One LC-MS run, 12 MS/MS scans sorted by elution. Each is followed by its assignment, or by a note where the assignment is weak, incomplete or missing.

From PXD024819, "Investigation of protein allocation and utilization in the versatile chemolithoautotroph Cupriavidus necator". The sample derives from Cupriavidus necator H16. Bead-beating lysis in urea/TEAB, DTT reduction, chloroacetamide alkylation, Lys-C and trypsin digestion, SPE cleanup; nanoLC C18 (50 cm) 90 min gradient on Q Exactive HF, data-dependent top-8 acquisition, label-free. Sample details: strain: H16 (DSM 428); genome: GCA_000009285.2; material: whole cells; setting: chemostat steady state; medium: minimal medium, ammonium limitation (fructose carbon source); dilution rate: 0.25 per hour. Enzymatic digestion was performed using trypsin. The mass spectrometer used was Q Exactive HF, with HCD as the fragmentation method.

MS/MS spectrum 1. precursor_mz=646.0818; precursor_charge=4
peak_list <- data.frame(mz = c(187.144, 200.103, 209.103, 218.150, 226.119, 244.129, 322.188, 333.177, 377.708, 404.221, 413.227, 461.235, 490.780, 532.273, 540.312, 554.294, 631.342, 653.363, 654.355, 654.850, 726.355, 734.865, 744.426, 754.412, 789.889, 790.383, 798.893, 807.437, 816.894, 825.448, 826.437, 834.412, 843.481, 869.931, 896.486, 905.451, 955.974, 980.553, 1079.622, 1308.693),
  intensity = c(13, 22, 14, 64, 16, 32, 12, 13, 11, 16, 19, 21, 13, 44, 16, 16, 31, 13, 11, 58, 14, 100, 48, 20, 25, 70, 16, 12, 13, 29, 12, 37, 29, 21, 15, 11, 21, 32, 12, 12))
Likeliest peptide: AATLNTVTAAAQC[Carbamidomethyl]GGDVHVLVAGAN[Deamidated]AK (99%)
Error: +0.6 ppm
Bonds covered: 16 of 26
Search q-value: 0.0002
Neutral mass: 2580.298 Da
Order not shown by the fragments: A1-T3, L4-V7, G14-D16, H18-V19, G23-A24, A26-K27
Interpreted peaks: {"218.150": "y2", "333.177": "y3", "461.235": "y5", "532.273": "y6", "631.342": "y7", "744.426": "y8", "980.553": "y10", "490.780": "y10++", "1079.622": "y11", "540.312": "y11++", "1308.693": "y14", "654.850": "y14++", "734.865": "y15++", "798.893": "y16++", "834.412": "y17++", "869.931": "y18++", "905.451": "y19++", "955.974": "y20++", "244.129": "b3", "726.355": "y15-NH3++", "789.889": "y16-H2O++", "790.383": "y16-NH3++", "226.119": "b3-H2O", "554.294": "b6-H2O", "653.363": "b7-H2O", "754.412": "b8-H2O", "825.448": "b9-H2O", "826.437": "b9-NH3", "896.486": "b10-H2O", "200.103": "int AQ"}

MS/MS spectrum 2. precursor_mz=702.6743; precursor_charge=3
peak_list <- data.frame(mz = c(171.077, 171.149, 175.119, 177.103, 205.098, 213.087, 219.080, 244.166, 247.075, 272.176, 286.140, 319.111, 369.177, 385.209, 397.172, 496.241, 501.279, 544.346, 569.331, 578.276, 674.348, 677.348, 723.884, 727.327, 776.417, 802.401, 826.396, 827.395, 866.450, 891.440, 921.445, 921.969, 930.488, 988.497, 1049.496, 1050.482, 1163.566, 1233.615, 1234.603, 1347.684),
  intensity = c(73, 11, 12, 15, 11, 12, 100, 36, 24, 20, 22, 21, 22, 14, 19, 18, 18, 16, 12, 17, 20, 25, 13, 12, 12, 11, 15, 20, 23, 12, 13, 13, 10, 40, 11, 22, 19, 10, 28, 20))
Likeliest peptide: DMQN[Deamidated]GIVLAIEDM[Oxidation]N[Deamidated]ATKPK (95%)
Error: -0.5 ppm
Bonds covered: 10 of 18
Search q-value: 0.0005
Neutral mass: 2105.001 Da
Order not shown by the fragments: D1-M2, N4-I6, D12-N14, A15-K17, P18-K19
Interpreted peaks: {"244.166": "y2", "544.346": "y5", "921.445": "y8", "1050.482": "y9", "1163.566": "y10", "1234.603": "y11", "1347.684": "y12", "674.348": "y12++", "723.884": "y13++", "866.450": "y16++", "930.488": "y17++", "247.075": "b2", "921.969": "y17-NH3++", "219.080": "a2", "286.140": "int N[Deamidated]GI", "385.209": "int N[Deamidated]GIV"}

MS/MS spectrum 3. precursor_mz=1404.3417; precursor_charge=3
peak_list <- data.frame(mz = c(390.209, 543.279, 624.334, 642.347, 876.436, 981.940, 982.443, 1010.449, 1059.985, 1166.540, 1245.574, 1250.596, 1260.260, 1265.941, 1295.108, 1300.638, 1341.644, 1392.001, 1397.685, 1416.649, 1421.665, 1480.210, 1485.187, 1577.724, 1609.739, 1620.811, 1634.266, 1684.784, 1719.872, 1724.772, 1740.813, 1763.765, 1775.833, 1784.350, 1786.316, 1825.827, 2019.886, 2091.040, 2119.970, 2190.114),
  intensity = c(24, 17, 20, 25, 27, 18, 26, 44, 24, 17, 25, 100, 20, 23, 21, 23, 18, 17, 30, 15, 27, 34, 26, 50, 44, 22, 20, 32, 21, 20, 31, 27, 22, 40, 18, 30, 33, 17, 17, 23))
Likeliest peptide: SVLDQVAQTLGQHQDVSANVVGHTDSTGNPNYNMQLSQR at M+2 (99%)
Bonds covered: 21 of 38
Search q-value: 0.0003
Neutral mass: 4210.003 Da (M+2 peak)
Order not shown by the fragments: S1-V2, L3-Q5, A7-Q8, G11-Q12, Q14-D15, S17-A18, N19-V20, S26-T27, G28-N29, P30-Y32, N33-L36, S37-R39
Interpreted peaks: {"390.209": "y3", "876.436": "y7", "1250.596": "y10", "1421.665": "y12", "1609.739": "y14", "1724.772": "y15", "1825.827": "y16", "981.940": "y17++", "2019.886": "y18", "1010.449": "y18++", "1059.985": "y19++", "1166.540": "y21++", "1245.574": "y23++", "1295.108": "y24++", "1416.649": "y26++", "1485.187": "y27++", "1577.724": "y29++", "1634.266": "y30++", "1684.784": "y31++", "1784.350": "y33++", "1341.644": "y37+++", "543.279": "b5", "642.347": "b6", "1620.811": "b15", "1719.872": "b16", "2091.040": "b20", "2190.114": "b21", "1300.638": "b25++", "1480.210": "b29++", "1775.833": "y33-NH3++", "624.334": "b6-H2O", "982.443": "y17++ M+1"}

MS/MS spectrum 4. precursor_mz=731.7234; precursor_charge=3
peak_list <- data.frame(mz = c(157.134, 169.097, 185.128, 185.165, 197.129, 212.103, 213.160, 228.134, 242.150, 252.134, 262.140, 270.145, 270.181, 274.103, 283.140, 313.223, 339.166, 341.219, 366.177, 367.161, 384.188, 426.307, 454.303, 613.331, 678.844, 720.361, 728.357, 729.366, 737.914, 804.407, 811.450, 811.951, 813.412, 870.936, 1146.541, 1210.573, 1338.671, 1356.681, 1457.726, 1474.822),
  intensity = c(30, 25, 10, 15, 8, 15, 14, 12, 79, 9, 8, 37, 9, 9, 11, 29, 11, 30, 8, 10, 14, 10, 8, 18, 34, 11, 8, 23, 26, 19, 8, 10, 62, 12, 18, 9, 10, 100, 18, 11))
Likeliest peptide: AGLVLNPATPLSW[Dioxidation]LDHTLDK (85%)
Error: +0.3 ppm
Bonds covered: 10 of 19
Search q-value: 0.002
Neutral mass: 2192.148 Da
Order not shown by the fragments: A1-L3, P7-A8, P10-L11, S12-L14, H16-L18, D19-K20
Interpreted peaks: {"262.140": "y2", "613.331": "y5", "728.357": "y6", "1146.541": "y9", "1356.681": "y11", "678.844": "y11++", "1457.726": "y12", "729.366": "y12++", "813.412": "y14++", "242.150": "b3", "341.219": "b4", "454.303": "b5", "1338.671": "y11-H2O", "720.361": "y12-H2O++", "804.407": "y14-H2O++", "313.223": "a4", "426.307": "a5", "169.097": "int PA", "185.165": "int LV-CO", "212.103": "int NP", "213.160": "int LV", "228.134": "int LN", "252.134": "int PAT-H2O", "270.145": "int PAT", "270.181": "int GLV", "283.140": "int NPA", "366.177": "int LDH", "384.188": "int NPAT"}

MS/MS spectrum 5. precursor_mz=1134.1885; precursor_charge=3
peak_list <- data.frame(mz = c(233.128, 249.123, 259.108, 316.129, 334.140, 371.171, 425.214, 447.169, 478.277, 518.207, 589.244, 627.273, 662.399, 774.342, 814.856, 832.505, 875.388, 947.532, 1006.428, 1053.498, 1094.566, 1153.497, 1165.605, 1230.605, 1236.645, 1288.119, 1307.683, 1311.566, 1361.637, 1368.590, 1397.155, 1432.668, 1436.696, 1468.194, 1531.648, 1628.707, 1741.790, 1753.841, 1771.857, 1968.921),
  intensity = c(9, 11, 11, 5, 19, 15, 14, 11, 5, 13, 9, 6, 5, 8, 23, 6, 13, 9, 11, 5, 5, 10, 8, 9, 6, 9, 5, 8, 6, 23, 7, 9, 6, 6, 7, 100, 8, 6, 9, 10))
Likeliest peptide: EFGMAAAM[Oxidation]N[Deamidated]GIALHGGLIPYGGTFMTFSDYSR at M+1 (90%)
Bonds covered: 20 of 31
Neutral mass: 3399.544 Da (M+1 peak)
Order not shown by the fragments: E1-G3, G10-L13, G15-L17, G22-T23, S28-D29, Y30-R32
Interpreted peaks: {"425.214": "y3", "627.273": "y5", "774.342": "y6", "875.388": "y7", "1006.428": "y8", "1153.497": "y9", "1311.566": "y11", "1368.590": "y12", "1531.648": "y13", "1628.707": "y14", "814.856": "y14++", "1741.790": "y15", "1968.921": "y18", "1053.498": "y19++", "1230.605": "y23++", "1288.119": "y24++", "1361.637": "y25++", "1397.155": "y26++", "1432.668": "y27++", "1468.194": "y28++", "334.140": "b3", "1771.857": "b18", "259.108": "b2-H2O", "316.129": "b3-H2O", "447.169": "b4-H2O", "518.207": "b5-H2O", "589.244": "b6-H2O", "1753.841": "b18-H2O", "249.123": "a2"}

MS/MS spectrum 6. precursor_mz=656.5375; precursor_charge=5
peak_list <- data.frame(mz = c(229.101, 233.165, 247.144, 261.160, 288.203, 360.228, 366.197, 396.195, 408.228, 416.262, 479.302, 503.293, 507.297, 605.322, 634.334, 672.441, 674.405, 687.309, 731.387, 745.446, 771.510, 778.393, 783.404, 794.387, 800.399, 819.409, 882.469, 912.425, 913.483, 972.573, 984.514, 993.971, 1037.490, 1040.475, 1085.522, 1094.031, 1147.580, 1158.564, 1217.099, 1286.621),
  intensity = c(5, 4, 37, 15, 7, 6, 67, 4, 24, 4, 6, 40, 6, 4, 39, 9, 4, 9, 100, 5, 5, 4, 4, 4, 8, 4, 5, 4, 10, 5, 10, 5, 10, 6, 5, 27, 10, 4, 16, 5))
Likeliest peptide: FVLSN[Deamidated]GHASMLQYALLHLTGYDLPMSQLR at M+2 (90%)
Bonds covered: 10 of 28
Neutral mass: 3277.651 Da (M+2 peak)
Order not shown by the fragments: F1-V2, S4-L11, Y13-D22, L28-R29
Interpreted peaks: {"288.203": "y2", "416.262": "y3", "503.293": "y4", "634.334": "y5", "731.387": "y6", "366.197": "y6++", "247.144": "b2", "360.228": "b3", "1158.564": "b11", "1286.621": "b12", "1217.099": "b22++", "229.101": "int PM"}

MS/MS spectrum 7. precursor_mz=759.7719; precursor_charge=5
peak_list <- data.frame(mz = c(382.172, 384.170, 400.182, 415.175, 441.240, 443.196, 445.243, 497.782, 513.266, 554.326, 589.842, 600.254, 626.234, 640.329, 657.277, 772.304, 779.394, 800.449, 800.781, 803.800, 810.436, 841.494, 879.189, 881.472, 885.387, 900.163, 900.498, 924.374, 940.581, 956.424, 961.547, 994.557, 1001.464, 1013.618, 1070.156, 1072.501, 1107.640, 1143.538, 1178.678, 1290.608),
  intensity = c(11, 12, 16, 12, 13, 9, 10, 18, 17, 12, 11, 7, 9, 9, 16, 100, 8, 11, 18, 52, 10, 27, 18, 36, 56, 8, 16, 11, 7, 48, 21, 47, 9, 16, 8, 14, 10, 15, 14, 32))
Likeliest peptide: VGKPEEVAALIAYLC[Carbamidomethyl]SEDAAYVTGSNIAINGGQHM[Oxidation]Q at M+2 (60%)
Neutral mass: 3793.823 Da (M+2 peak)
Interpreted peaks: {"640.329": "b6", "810.436": "b8", "881.472": "b9", "441.240": "b9++", "994.557": "b10", "497.782": "b10++", "1107.640": "b11", "554.326": "b11++", "1178.678": "b12", "589.842": "b12++"}

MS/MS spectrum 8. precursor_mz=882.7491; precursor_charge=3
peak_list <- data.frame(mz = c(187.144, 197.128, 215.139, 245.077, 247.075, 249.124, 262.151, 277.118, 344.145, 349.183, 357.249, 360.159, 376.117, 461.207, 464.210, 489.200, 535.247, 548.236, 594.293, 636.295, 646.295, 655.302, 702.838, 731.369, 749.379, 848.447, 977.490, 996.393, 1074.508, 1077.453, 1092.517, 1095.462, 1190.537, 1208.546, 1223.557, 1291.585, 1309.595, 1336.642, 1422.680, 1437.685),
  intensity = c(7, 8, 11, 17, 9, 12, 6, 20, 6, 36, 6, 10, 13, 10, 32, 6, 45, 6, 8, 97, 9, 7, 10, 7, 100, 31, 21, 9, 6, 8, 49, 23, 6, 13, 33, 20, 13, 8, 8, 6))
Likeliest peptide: FEFGLDDN[Deamidated]GVLTLMDEVLTADSSR at M+1 (90%)
Bonds covered: 16 of 23
Neutral mass: 2645.225 Da (M+1 peak)
Order not shown by the fragments: F1-E2, F3-L5, D6-G9, S23-R24
Interpreted peaks: {"262.151": "y2", "349.183": "y3", "464.210": "y4", "535.247": "y5", "636.295": "y6", "749.379": "y7", "848.447": "y8", "977.490": "y9", "1092.517": "y10", "1223.557": "y11", "1336.642": "y12", "1437.685": "y13", "277.118": "b2", "594.293": "b5", "996.393": "b9", "1095.462": "b10", "1208.546": "b11", "1309.595": "b12", "1422.680": "b13", "731.369": "y7-H2O", "1074.508": "y10-H2O", "1077.453": "b10-H2O", "1190.537": "b11-H2O", "1291.585": "b12-H2O", "249.124": "a2", "187.144": "int LT-CO", "197.128": "int LT-H2O", "215.139": "int LT", "245.077": "int DE", "247.075": "int MD", "344.145": "int LDD", "360.159": "int LMD", "376.117": "int MDE", "461.207": "int TLMD", "489.200": "int LMDE"}

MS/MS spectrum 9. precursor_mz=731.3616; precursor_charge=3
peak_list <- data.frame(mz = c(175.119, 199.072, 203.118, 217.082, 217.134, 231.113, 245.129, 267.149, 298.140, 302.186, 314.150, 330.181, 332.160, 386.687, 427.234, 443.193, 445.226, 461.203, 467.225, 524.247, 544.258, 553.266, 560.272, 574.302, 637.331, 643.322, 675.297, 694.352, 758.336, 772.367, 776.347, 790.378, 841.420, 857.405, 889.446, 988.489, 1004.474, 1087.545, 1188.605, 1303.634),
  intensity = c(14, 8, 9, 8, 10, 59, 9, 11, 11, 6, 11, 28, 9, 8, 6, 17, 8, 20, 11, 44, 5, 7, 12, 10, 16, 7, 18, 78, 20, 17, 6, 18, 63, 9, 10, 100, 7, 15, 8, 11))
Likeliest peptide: [Delta:H(2)C(2)]-FGVPFSEVDTVFFGIGYER (85%)
Error: +0.2 ppm
Bonds covered: 14 of 18
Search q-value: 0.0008
Neutral mass: 2191.063 Da
Order not shown by the fragments: F1-G2, S6-E7, T10-V11, Y17-E18
Interpreted peaks: {"175.119": "y1", "467.225": "y3", "524.247": "y4", "637.331": "y5", "694.352": "y6", "841.420": "y7", "988.489": "y8", "1188.605": "y10", "1303.634": "y11", "231.113": "b2", "330.181": "b3", "427.234": "b4", "574.302": "b5", "790.378": "b7", "889.446": "b8", "1004.474": "b9", "643.322": "b6-H2O", "772.367": "b7-H2O", "203.118": "a2", "302.186": "a3", "199.072": "int SE-H2O", "217.082": "int SE", "217.134": "int PF-CO", "245.129": "int PF", "314.150": "int PFS-H2O", "332.160": "int PFS", "461.203": "int PFSE", "560.272": "int PFSEV", "675.297": "int PFSEVD"}

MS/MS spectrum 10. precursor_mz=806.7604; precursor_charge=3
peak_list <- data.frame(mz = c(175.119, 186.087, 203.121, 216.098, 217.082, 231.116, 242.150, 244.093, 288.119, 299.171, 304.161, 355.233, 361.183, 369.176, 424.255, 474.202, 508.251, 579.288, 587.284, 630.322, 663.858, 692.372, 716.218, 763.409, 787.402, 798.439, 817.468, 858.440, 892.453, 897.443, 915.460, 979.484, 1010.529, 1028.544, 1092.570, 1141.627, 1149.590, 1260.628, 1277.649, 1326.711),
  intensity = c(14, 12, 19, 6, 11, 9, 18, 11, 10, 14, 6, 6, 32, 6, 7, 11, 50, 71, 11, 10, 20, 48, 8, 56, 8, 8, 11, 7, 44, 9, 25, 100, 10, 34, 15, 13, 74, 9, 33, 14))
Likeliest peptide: MVN[Deamidated]QISIAGLIQGLSEAIAFGER (90%) or MVNQ[Deamidated]ISIAGLIQGLSEAIAFGER (5%)
The doubt is over which residue is modified.
Error: -1.3 ppm
Bonds covered: 19 of 22
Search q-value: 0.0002
Neutral mass: 2417.259 Da
Order not shown by the fragments: M1-V2, N3-Q4, S6-I7
Interpreted peaks, taking the likeliest candidate: {"175.119": "y1", "304.161": "y2", "361.183": "y3", "508.251": "y4", "579.288": "y5", "692.372": "y6", "763.409": "y7", "892.453": "y8", "979.484": "y9", "1092.570": "y10", "1149.590": "y11", "1277.649": "y12", "231.116": "b2", "474.202": "b4", "587.284": "b5", "787.402": "b7", "858.440": "b8", "915.460": "b9", "1028.544": "b10", "1141.627": "b11", "1326.711": "b13", "1260.628": "y12-NH3", "630.322": "y12-H2O++", "897.443": "b9-H2O", "1010.529": "b10-H2O", "203.121": "a2", "186.087": "int QG", "216.098": "int N[Deamidated]Q-CO", "217.082": "int SE", "242.150": "int QI", "244.093": "int N[Deamidated]Q", "288.119": "int SEA", "299.171": "int IQG", "355.233": "int LIQ"}

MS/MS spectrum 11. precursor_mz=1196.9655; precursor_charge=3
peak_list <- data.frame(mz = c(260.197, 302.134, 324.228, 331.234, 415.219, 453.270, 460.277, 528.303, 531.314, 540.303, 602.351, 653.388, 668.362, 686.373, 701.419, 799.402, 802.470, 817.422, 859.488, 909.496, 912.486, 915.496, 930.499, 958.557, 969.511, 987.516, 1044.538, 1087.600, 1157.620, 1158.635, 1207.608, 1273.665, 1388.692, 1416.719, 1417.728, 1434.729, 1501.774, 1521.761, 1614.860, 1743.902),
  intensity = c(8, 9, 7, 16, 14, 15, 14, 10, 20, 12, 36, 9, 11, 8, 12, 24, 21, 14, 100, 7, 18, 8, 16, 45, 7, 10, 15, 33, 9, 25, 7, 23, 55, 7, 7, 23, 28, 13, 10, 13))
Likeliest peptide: ATELLGTMLGGYNISPLIELLDDAEVGTVAAEALK at M+1 (99%)
Bonds covered: 26 of 34
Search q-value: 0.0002
Neutral mass: 3587.875 Da (M+1 peak)
Order not shown by the fragments: A1-E3, G6-T7, M8-L9, N13-I14, P16-I18, L34-K35
Interpreted peaks: {"260.197": "y2", "331.234": "y3", "460.277": "y4", "531.314": "y5", "602.351": "y6", "701.419": "y7", "802.470": "y8", "859.488": "y9", "958.557": "y10", "1087.600": "y11", "1158.635": "y12", "1273.665": "y13", "1388.692": "y14", "1501.774": "y15", "1614.860": "y16", "1743.902": "y17", "302.134": "b3", "415.219": "b4", "528.303": "b5", "686.373": "b7", "930.499": "b9", "987.516": "b10", "1044.538": "b11", "1207.608": "b12", "1434.729": "b14", "1521.761": "b15", "668.362": "b7-H2O", "799.402": "b8-H2O", "912.486": "b9-H2O", "969.511": "b10-H2O", "1416.719": "b14-H2O", "324.228": "int PLI", "453.270": "int PLIE", "1417.728": "b14-H2O M+1"}

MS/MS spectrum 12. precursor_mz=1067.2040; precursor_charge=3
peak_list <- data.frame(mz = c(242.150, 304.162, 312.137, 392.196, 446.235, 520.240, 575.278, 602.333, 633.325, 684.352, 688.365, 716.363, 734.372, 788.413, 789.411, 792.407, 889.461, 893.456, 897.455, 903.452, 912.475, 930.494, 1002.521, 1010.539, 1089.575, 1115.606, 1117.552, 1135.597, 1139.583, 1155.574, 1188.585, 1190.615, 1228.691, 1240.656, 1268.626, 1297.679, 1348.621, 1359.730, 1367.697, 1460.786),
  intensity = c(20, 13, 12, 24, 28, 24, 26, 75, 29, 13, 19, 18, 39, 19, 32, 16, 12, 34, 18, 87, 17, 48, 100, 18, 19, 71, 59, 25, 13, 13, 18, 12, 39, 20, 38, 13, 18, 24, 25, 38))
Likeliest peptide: SPIELLDEIEEVLQIQC[Carbamidomethyl]APMTWPIGMGK at M+2 (90%)
Bonds covered: 12 of 27
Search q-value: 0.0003
Neutral mass: 3198.590 Da (M+2 peak)
Order not shown by the fragments: S1-E8, L13-Q16, P19-M20, P23-I24, G25-K28
Interpreted peaks: {"392.196": "y4", "602.333": "y6", "788.413": "y7", "889.461": "y8", "1117.552": "y10", "1188.585": "y11", "1348.621": "y12", "897.455": "b8", "1010.539": "b9", "1139.583": "b10", "1268.626": "b11", "1367.697": "b12", "789.411": "y7 M+1"}